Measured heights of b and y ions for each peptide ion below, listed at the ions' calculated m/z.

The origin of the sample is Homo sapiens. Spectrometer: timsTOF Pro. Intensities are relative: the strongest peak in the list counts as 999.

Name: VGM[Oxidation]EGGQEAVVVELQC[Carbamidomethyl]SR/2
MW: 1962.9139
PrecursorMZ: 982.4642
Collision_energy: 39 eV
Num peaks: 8
547.218 298 b6
675.277 999 b7
792.367 986 y6
891.435 661 y7
974.425 415 b10
990.504 649 y8
1089.572 623 y9
1160.609 234 y10

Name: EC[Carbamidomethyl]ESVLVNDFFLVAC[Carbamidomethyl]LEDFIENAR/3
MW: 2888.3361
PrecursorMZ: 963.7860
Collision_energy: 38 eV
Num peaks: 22
246.156 588 y2
360.199 561 y3
489.242 588 y4
506.155 438 b4
602.326 383 y5
605.224 581 b5
633.793 705 y10++
669.311 862 y11++
718.308 397 b6
718.846 999 y12++
749.394 185 y6
817.376 500 b7
848.922 62 y14++
864.421 479 y7
931.419 363 b8
993.464 192 y8
1046.446 62 b9
1106.548 68 y9
1193.514 370 b10
1266.578 547 y10
1337.615 404 y11
1453.667 445 b12

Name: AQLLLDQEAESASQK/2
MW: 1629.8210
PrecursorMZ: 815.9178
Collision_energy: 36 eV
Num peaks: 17
313.187 419 b3
362.203 559 y3
426.271 999 b4
433.241 559 y4
520.273 301 y5
539.355 545 b5
649.315 358 y6
654.382 310 b6
720.352 222 y7
782.441 214 b7
849.395 375 y8
977.453 209 y9
1092.480 96 y10
1198.595 262 b11
1205.564 471 y11
1269.632 153 b12
1318.649 100 y12

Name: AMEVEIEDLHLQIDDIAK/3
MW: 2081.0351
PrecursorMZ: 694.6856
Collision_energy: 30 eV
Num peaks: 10
332.127 585 b3
431.196 318 b4
583.332 751 y10++
705.367 305 y12++
761.909 681 y13++
826.430 496 y14++
875.965 999 y15++
915.515 535 y8
940.486 388 y16++
1052.573 516 y9

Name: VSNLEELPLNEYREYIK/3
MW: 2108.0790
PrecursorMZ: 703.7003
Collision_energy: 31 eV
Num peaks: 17
301.151 579 b3
414.235 999 b4
543.277 362 b5
662.848 502 y10++
672.320 368 b6
708.404 321 y5
719.390 445 y11++
783.912 466 y12++
785.404 238 b7
848.433 621 y13++
871.467 528 y6
904.975 714 y14++
925.452 502 b15++
961.997 507 y15++
1000.510 228 y7
1005.513 662 y16++
1324.690 238 y10

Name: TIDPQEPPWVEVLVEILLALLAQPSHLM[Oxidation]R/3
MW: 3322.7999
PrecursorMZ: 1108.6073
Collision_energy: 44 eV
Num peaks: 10
330.168 503 y5++
555.277 230 b5
684.320 999 b6
756.382 406 y6
781.373 93 b7
884.441 212 y7
955.478 288 y8
1272.224 165 y22++
1320.751 377 y23++
1365.767 251 y12

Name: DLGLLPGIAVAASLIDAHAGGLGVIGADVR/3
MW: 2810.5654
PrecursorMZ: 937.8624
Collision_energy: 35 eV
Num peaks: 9
286.140 583 b3
399.224 999 b4
512.308 678 b5
609.361 474 b6
646.857 663 y14++
899.531 438 y9
1017.061 190 y22++
1150.640 66 y25++
1207.182 335 y26++

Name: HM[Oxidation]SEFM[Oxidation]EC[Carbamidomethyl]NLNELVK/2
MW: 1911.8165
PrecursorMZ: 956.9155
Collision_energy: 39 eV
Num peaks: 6
359.265 847 y3
372.134 594 b3
602.351 594 y5
715.435 999 y6
924.323 531 b7
1311.480 139 b10

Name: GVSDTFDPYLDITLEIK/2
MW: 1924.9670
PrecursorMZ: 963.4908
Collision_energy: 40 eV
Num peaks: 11
260.197 673 y2
460.204 775 b5
502.324 688 y4
603.371 290 y5
607.272 999 b6
722.299 485 b7
831.482 709 y7
1095.499 217 b10
1204.682 145 y10
1424.658 348 b13
1466.778 210 y12

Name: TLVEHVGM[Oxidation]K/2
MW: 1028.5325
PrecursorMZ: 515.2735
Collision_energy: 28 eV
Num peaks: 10
294.148 633 y2
443.250 990 b4
450.238 999 y4
580.309 616 b5
587.297 598 y5
679.377 865 b6
716.340 749 y6
736.399 464 b7
815.408 606 y7
883.434 571 b8

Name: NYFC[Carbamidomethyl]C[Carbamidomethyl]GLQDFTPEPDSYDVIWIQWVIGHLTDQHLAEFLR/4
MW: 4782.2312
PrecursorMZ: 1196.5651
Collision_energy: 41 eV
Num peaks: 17
278.114 592 b2
425.182 648 b3
435.271 524 y3
564.314 586 y4
585.213 985 b4
745.243 62 b5
802.265 764 b6
874.976 999 y15++
915.349 331 b7
1013.553 296 y8
1043.407 338 b8
1088.587 510 y18++
1158.434 524 b9
1229.627 482 y10
1287.703 331 y21++
1305.503 413 b10
1406.550 255 b11

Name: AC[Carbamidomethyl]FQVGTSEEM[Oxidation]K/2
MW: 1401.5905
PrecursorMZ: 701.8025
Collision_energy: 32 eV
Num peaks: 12
232.075 833 b2
294.148 999 y2
379.143 706 b3
507.202 650 b4
552.233 396 y4
606.270 103 b5
639.265 611 y5
740.313 222 y6
797.335 539 y7
896.403 761 y8
1024.462 349 y9
1171.530 182 y10

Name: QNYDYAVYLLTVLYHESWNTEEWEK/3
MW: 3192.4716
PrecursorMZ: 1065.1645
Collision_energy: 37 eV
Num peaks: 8
462.235 766 y3
684.262 416 b5
755.299 708 b6
819.347 999 y12++
975.947 75 y15++
1089.031 916 y17++
1170.563 882 y18++
1255.616 549 y20++

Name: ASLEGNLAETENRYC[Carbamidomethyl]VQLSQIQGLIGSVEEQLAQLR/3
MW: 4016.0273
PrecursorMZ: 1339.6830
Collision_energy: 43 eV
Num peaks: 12
288.203 403 y2
487.299 850 y4
600.383 679 y5
685.352 559 b7
728.441 969 y6
820.952 999 y15++
857.484 686 y7
877.494 567 y16++
986.527 418 y8
1172.627 485 y10
1338.158 813 b24++
1394.700 597 b25++